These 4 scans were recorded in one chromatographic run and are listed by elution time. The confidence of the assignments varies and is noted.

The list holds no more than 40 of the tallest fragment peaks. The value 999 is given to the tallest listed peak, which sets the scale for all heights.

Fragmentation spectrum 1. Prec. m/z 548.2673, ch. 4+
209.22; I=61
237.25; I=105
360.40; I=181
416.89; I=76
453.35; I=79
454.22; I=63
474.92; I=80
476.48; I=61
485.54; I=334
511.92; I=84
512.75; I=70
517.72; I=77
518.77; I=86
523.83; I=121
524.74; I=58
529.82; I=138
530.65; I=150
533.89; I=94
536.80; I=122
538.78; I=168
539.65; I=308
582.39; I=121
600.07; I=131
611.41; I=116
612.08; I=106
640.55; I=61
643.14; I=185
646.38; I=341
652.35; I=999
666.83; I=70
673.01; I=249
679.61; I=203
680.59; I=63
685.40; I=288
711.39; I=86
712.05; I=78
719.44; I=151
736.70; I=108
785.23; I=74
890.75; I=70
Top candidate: HVGVTQFHSLDHLHEYDR
Match confidence: 0.99
Peaks accounted for: 453.35: y3, 582.39: y4, 719.44: y5, 360.40: y5++, 416.89: y6++, 485.54: y7++, 643.14: y10++, 711.39: y11++, 474.92: y11+++, 785.23: y12++, 523.83: y12+++, 652.35: y16+++, 685.40: y17+++, 237.25: b2, 611.41: b11++, 736.70: b13++, 673.01: b17+++, 209.22: a2

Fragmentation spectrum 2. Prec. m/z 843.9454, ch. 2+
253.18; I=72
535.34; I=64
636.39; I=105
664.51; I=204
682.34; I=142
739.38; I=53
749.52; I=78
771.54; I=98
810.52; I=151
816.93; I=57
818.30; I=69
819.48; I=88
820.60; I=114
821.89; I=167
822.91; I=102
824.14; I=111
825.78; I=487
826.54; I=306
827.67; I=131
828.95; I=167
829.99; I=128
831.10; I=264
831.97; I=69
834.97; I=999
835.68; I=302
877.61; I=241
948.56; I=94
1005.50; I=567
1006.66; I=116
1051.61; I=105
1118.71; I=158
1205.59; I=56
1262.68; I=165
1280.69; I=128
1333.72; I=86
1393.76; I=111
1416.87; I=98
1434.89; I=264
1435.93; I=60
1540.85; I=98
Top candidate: HDTAGSIGAGALTGALFK
Match confidence: 0.99
Peaks accounted for: 535.34: y5, 636.39: y6, 749.52: y7, 820.60: y8, 877.61: y9, 948.56: y10, 1005.50: y11, 1118.71: y12, 1205.59: y13, 1333.72: y15, 1434.89: y16, 253.18: b2, 682.34: b7, 739.38: b8, 810.52: b9, 1051.61: b12, 1280.69: b15, 1393.76: b16, 1540.85: b17, 1416.87: y16-H2O, 1262.68: y14 or b15-H2O, 834.97: precursor-H2O++, 1006.66: y11 M+1, 1435.93: y16 M+1

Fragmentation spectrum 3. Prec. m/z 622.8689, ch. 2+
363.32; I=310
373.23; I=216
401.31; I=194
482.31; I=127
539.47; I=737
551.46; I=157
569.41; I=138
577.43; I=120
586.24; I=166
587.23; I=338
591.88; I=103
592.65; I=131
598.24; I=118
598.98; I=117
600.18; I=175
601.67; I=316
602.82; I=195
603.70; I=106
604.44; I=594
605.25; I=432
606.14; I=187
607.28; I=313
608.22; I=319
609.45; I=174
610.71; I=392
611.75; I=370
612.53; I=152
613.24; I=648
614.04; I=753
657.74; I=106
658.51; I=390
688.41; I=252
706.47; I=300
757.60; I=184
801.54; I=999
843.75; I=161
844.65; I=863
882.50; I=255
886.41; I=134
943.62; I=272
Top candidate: not identified

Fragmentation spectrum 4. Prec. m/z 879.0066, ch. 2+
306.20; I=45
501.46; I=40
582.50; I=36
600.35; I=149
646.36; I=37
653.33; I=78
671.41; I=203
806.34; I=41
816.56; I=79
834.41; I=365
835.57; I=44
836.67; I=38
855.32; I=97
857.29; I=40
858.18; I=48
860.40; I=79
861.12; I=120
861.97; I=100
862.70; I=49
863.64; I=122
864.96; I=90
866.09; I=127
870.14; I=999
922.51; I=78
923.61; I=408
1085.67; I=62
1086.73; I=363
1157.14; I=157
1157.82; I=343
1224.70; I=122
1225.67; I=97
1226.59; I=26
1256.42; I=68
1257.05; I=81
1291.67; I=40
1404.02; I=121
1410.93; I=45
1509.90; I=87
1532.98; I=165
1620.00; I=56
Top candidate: none found

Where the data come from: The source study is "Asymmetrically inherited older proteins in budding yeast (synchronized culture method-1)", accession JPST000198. Source species: Saccharomyces cerevisiae. The study looks for older proteins that are asymmetrically kept by budding yeast mother cells during division. Cells were synchronized in G1 with alpha-factor mating pheromone, then grown through one cycle while newly made proteins were labelled with a stable isotope amino acid. Mother and daughter cells were then separated and analysed in three datasets, each split into fractions. The sample: material: mother cells; treatment: alpha-factor synchronization; time: one cell cycle after G1 release; fraction: fraction 13. The peptides come from proteins digested with trypsin. The instrument used was LTQ Orbitrap. Low-resolution MS/MS; allow 0.5 m/z on fragment masses.